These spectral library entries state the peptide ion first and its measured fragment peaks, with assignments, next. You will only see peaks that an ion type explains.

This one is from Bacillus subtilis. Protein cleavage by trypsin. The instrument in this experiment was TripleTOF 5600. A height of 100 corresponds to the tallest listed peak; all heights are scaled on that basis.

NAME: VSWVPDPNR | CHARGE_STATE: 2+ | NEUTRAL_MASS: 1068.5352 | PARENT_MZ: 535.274
# mass,rel. int. (%),annotation
159.09,29,Imm-W
175.12,22,y1+
187.10,7,b2+
212.10,8,internal PN
246.12,14,internal SW-CO
272.14,16,y2-NH3+
274.12,15,internal SW
355.17,9,b3-H2O+
369.19,19,y3-NH3+
386.21,100,y3+
581.26,4,y5-NH3+
598.29,27,y5+
697.36,8,y6+
883.45,4,y7+
970.46,6,y8+
END
How sure: very strong, 99%

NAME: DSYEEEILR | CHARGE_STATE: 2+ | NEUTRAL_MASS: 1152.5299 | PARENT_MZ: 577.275
# mass,rel. int. (%),annotation
203.06,39,b2+
271.17,73,y2-NH3+
401.29,45,y3+
512.32,39,y4-H2O+
530.33,55,y4+
641.36,18,y5-H2O+
659.37,82,y5+
788.41,100,y6+
951.46,46,y7+
END
How sure: very strong, 99%

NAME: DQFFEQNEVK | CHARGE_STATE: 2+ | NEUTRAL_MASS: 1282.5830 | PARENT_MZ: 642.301
# mass,rel. int. (%),annotation
84.04,23,Imm-E-H2O
88.04,23,a1+
147.11,18,y1+
216.10,32,a2+
226.08,47,b2-H2O+
227.06,42,b2-NH3+
244.09,100,b2+
246.18,16,y2+
357.21,23,y3-H2O+
372.15,31,internal EQN
391.16,19,b3+
405.17,15,internal FEQ
424.19,14,internal FFE
472.25,13,y4-NH3+
489.26,20,y4+
600.29,12,y5-NH3+
617.33,16,y5+
746.37,23,y6+
893.43,20,y7+
END
How sure: very strong, 99%

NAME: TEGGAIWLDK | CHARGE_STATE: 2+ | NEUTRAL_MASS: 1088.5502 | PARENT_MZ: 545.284
# mass,rel. int. (%),annotation
86.10,32,Imm-L/I
102.06,32,Imm-E
130.08,32,y1-NH3+
186.09,26,internal GGA
203.10,100,a2+
213.09,39,b2-H2O+
231.10,32,b2+
262.14,78,y2+
398.17,32,b5-H2O+
416.17,14,b5+
561.30,55,y4+
674.38,13,y5+
745.41,20,y6+
859.47,29,y8+
END
How sure: very strong, 99%